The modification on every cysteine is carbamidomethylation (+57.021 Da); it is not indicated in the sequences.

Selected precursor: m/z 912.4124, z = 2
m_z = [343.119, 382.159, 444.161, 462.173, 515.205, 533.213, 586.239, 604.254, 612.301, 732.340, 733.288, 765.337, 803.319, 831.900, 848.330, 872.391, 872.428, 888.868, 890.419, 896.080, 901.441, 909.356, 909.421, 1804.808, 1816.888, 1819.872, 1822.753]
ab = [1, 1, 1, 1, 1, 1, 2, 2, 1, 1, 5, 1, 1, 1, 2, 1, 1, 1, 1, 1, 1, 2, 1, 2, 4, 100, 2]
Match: SADSTAAEDPTAQFDGLK
Est. probability: 0.90
Modifications: none; Chemical formula: C76H118N20O32; Theoretical neutral mass: 1822.8221 Da; Error: -6.5 ppm; Share of listed intensity explained: 13%; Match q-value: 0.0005; Neutral mass: 1822.810 Da; Residues whose order the peaks leave open: S1-S4, P10-K18
Peak annotations: y14^2 732.340, b5 462.173, b6 533.213, b7 604.254, b8 733.288, b9 848.330, b4-H2O 343.119, b5-H2O 444.161, b6-H2O 515.205, b7-H2O 586.239

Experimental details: Protease: trypsin.